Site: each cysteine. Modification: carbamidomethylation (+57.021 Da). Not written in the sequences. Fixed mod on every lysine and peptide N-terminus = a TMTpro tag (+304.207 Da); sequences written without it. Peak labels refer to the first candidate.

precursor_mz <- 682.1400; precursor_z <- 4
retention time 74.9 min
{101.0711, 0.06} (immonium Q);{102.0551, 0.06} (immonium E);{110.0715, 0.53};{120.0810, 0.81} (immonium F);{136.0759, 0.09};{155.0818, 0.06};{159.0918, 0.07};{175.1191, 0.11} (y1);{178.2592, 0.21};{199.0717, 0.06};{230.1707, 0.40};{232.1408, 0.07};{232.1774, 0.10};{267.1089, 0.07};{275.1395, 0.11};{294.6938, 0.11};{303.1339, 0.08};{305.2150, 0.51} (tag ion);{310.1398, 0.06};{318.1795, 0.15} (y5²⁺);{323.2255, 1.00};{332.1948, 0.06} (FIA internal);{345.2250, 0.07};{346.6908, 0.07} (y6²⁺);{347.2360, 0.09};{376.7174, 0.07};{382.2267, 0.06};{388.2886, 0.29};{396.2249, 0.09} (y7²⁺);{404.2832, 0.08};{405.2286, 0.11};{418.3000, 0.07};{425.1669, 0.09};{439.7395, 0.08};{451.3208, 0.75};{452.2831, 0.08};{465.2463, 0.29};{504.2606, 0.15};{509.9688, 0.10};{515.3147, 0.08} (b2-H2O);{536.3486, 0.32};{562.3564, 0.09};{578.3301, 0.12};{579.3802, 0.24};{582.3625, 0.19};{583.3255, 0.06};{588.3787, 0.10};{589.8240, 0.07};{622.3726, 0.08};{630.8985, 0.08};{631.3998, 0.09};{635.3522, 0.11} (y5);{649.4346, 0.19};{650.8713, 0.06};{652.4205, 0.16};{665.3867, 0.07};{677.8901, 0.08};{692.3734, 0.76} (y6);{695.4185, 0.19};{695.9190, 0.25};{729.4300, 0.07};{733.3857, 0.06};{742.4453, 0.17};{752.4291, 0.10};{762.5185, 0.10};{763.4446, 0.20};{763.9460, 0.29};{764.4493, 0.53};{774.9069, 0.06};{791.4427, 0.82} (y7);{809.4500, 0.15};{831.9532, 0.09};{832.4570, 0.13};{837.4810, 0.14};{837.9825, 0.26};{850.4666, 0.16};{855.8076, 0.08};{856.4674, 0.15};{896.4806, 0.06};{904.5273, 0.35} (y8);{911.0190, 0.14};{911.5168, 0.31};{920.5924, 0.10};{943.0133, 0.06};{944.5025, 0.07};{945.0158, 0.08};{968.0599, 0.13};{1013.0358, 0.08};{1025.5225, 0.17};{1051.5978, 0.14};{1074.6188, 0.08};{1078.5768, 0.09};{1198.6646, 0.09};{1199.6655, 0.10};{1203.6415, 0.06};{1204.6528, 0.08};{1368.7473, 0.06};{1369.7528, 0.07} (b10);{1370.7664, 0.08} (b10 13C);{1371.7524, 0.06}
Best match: DLPELALDTPRAPQLVGQ(deam)FIAR
Probability: 40%
Competing matches: n/a

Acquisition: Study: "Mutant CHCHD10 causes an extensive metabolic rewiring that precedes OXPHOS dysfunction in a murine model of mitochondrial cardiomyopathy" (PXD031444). This one is from Mus musculus. Sample conditions: material: heart. Peptides were produced with trypsin as the protease. Run on Orbitrap Fusion Lumos, fragmented with HCD.